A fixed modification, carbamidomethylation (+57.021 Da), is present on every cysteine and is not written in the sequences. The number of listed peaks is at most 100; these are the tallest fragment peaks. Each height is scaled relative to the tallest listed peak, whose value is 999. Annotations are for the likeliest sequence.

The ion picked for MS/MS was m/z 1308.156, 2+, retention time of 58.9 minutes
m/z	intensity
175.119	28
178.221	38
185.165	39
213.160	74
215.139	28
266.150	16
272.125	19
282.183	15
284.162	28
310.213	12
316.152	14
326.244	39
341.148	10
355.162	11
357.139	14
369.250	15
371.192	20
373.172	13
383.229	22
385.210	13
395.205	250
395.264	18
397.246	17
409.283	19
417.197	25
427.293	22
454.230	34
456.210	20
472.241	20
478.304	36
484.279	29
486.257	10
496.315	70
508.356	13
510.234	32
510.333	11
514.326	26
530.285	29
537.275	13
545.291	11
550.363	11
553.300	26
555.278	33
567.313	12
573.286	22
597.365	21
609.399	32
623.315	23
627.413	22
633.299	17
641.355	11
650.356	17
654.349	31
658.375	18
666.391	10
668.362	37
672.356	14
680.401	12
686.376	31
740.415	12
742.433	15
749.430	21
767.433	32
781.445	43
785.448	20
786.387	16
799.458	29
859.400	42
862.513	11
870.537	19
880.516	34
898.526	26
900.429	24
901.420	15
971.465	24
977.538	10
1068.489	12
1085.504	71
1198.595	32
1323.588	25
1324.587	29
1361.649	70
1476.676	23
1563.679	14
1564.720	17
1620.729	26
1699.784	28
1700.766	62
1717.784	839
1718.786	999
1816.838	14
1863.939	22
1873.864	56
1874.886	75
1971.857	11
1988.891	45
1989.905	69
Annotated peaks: 175.12 -> y1 | 395.21 -> y3 | 510.23 -> y4 | 623.32 -> y5 | 786.39 -> y6 | 900.43 -> y7 | 971.47 -> y8 | 1085.50 -> y9 | 1198.60 -> y10 | 1361.65 -> y11 | 1476.68 -> y12 | 1620.73 -> y14 | 1717.78 -> y15 | 859.40 -> y15^2 | 1816.84 -> y16 | 1873.86 -> y17 | 1988.89 -> y18 | 213.16 -> b2 | 326.24 -> b3 | 427.29 -> b4 | 514.33 -> b5 | 627.41 -> b6 | 742.43 -> b7 | 799.46 -> b8 | 898.53 -> b9 | 1068.49 -> y9-17 | 1699.78 -> y15-18 | 1700.77 -> y15-17 | 1971.86 -> y18-17 | 409.28 -> b4-18 | 496.32 -> b5-18 | 609.40 -> b6-18 | 781.45 -> b8-18 | 880.52 -> b9-18 | 185.17 -> a2 | 215.14 -> int LT | 272.13 -> int DGV | 316.15 -> int SID | 357.14 -> int PGSD | 373.17 -> int SIDG | 385.21 -> int IDGV | 417.20 -> int TSID | 1718.79 -> y15 isotope | 1989.91 -> y18 isotope
Rank 1: VILTSIDGVPGSDYINANYIDGYR (99%)
Modified residues: none | Matched intensity: 76% | Protein match: Receptor-type tyrosine-protein phosphatase F (PTPRF, P10586) | Protein positions: 1392-1415 | Species: Homo sapiens | Observed mass: 2614.297 Da

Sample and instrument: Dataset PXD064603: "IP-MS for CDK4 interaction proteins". The origin of the sample is Homo sapiens. Experimental condition: strain: HEK-293T; material: cells; genotype: Flag empty vector; treatment: anti-Flag immunoprecipitation; time: 48 h after transfection; extract: Flag M2-agarose pull-down, SDS-PAGE. Proteins were proteolysed with trypsin. Instrument: Orbitrap Fusion Lumos; fragmentation: HCD.